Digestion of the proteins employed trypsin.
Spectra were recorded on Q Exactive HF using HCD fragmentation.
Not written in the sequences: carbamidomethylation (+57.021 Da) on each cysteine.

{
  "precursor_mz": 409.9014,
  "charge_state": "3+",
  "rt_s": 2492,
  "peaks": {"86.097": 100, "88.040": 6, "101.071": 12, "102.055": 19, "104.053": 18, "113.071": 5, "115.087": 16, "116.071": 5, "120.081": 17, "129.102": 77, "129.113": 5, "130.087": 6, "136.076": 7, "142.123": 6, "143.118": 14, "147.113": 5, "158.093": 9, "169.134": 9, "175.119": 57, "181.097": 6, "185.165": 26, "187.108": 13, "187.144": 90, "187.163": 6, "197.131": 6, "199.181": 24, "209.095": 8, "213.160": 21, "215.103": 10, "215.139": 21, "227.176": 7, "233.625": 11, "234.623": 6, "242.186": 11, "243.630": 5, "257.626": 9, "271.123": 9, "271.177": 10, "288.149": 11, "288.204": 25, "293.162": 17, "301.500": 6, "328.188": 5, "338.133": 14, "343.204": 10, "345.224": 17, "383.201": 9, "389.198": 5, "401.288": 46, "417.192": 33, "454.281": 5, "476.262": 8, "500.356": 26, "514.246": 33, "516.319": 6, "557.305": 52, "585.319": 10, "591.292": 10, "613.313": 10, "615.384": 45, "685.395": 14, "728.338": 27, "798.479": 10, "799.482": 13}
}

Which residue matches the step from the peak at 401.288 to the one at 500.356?
The gap amounts to 99.068; the matching residue is valine (V) at residue mass 99.068.

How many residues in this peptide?
Its length is 10 residues.

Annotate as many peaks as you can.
{"175.119": "y1+ +R", "288.204": "y2+ +I", "401.288": "y3+ +L", "500.356": "y4+ +V", "615.384": "y5+ +D", "288.149": "b2+ +MR", "417.192": "b3+ +E", "514.246": "b4+ +P", "257.626": "b4++", "613.313": "b5+ +V", "728.338": "b6+ +D", "158.093": "y1-NH3+", "271.177": "y2-NH3+", "271.123": "b2-NH3+", "389.198": "a3+", "585.319": "a5+", "169.134": "int. PV-CO", "185.165": "int. VL-CO", "187.108": "int. VD-CO", "197.131": "int. PV", "199.181": "int. LI-CO", "213.160": "int. VL", "215.103": "int. VD", "227.176": "int. LI", "328.188": "int. DVL", "383.201": "int. REP", "86.097": "imm L/I", "88.040": "imm D", "102.055": "imm E", "104.053": "imm M", "129.113": "imm R"}

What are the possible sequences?
MREPVDVLIR
Probability correct: 99%
Apparently also in the isolation window: TLVLLKPDAVR, 3+, precursor 408.93. Ions: b2+ 215.139, y3+ 345.224, y5+ 557.305, y6+ 685.395, y7+ 798.479